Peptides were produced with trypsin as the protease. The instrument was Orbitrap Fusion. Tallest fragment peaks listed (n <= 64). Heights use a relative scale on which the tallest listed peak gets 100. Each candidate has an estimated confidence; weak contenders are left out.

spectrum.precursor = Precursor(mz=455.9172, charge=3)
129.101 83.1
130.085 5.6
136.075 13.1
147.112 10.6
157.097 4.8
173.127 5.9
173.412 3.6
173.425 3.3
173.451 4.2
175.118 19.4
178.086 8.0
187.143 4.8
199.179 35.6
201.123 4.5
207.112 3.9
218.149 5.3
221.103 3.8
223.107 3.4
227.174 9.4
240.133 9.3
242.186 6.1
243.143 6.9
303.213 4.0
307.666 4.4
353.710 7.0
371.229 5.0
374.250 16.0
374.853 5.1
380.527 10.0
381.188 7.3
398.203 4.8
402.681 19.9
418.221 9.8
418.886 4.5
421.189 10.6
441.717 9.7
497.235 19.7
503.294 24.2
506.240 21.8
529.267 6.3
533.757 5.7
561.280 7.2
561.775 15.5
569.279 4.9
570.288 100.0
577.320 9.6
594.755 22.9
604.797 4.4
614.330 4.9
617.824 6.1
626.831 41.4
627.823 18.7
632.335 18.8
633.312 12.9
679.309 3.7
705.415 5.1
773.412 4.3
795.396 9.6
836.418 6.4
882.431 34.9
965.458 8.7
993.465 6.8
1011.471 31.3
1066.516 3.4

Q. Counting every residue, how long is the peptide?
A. It has 11 residues.

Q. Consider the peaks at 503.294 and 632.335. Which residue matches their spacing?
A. A difference of 129.041 is observed; it matches glutamate (E), residue mass 129.043.

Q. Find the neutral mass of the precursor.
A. Multiplying (m/z − 1.00728) by 3 gives a neutral mass of 1364.730 Da.

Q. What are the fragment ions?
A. 175.118 y1, 303.213 y2, 374.250 y3, 503.294 y4, 632.335 y5, 795.396 y6, 398.203 y6++, 882.431 y7, 441.717 y7++, 1011.471 y8, 506.240 y8++, 570.288 y9++, 380.527 y9+++, 626.831 y10++, 418.221 y10+++, 227.174 b2, 243.143 y4-H2O++, 614.330 y5-H2O, 307.666 y5-H2O++, 993.465 y8-H2O, 497.235 y8-H2O++, 561.280 y9-H2O++, 561.775 y9-NH3++, 617.824 y10-H2O++, 199.179 a2, 242.186 internal LK, 371.229 internal LKE, 136.075 imm(Y)

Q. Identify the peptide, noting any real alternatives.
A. ILKESYEEAKR, probability 99%